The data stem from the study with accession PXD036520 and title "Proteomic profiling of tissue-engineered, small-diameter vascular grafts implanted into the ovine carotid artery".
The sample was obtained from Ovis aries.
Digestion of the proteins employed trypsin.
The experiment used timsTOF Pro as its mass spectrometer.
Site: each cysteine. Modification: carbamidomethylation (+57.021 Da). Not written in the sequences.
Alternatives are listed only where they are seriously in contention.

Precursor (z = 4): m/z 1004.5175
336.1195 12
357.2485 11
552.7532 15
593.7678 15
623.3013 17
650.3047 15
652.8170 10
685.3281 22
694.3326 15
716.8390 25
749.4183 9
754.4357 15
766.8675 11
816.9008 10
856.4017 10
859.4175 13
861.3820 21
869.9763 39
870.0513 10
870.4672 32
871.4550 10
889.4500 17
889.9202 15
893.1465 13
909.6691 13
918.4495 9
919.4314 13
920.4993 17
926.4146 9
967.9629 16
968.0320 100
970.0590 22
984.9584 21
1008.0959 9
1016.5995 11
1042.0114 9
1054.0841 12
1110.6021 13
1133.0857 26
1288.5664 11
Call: FVPREEGPYEVEVTYDGIPVPGSPFSLEAVPPTKPSK
P(correct): 0.60
Other candidates: something unlisted (0.40)
Ion assignments: y(7) at 754.44; y(14)^2 at 749.42; y(17)^2 at 869.98; y(19)^2 at 968.03; y(22)^2 at 1110.60; b(12)^2 at 716.84; b(14)^2 at 816.90; b(15)-NH3^2 at 889.92; YDG internal at 336.12